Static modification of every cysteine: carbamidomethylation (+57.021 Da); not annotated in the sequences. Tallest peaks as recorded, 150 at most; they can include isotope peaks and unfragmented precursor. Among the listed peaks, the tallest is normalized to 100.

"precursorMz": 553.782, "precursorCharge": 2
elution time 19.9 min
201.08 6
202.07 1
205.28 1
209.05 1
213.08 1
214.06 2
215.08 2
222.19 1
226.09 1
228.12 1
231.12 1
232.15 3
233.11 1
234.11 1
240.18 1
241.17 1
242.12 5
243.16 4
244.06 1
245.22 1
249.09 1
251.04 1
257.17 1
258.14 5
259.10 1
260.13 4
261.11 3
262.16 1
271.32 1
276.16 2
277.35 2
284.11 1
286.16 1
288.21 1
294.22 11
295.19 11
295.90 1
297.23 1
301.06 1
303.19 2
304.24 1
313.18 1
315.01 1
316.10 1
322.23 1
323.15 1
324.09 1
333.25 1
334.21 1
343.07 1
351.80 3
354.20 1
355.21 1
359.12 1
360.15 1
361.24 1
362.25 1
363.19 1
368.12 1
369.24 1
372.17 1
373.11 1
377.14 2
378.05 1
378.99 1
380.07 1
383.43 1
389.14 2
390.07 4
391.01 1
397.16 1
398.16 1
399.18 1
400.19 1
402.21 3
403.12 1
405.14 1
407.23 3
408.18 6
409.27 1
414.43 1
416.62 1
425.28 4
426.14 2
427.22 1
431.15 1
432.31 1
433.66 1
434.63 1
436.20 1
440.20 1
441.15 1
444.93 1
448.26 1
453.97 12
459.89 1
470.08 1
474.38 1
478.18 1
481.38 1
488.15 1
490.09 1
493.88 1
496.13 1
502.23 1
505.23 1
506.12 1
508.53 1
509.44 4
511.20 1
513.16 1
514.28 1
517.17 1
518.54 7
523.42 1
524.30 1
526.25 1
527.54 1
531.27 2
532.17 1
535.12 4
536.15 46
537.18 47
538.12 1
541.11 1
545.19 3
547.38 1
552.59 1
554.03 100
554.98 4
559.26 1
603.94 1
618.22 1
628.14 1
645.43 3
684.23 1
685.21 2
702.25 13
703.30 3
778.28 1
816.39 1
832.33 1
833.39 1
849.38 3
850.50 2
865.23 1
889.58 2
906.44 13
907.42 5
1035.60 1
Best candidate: AEGFGNEVKR (high)
Mods: none; Formula: C47H75N15O16; Cleavages seen: 8 of 9; Source protein: Glutamyl-tRNA(Gln) amidotransferase subunit A (gatA, O06491); Position in protein: 348-357; Protein's organism: Bacillus subtilis; Measured neutral mass: 1105.549 Da; Residues whose order the peaks leave open: K9-R10
Annotated peaks:
b2 201.08
b3 258.14
y2 303.19
y6(2+) 351.80
a4 377.14
y3 402.21
y3 13C 403.12
y7(2+) 425.28
y8(2+) 453.97
y9-H2O(2+) 509.44
y4-NH3 514.28
y9(2+) 518.54
y4 531.27
y4 13C 532.17
y5 645.43
y6 702.25
y6 13C 703.30
y7 849.38
y7 13C 850.50
y8-NH3 889.58
y8 906.44
y8 13C 907.42

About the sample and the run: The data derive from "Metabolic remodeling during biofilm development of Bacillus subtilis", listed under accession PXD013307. The sample material stems from Bacillus subtilis subsp. subtilis NCIB 3610 = ATCC 6051 = DSM 10. The sample: strain: NCIB 3610; material: pellicle biofilm cells; time: 28 h. Proteolytic enzyme: trypsin. The fragmentation method was HCD. MS2 resolution: low (0.5 m/z tolerance).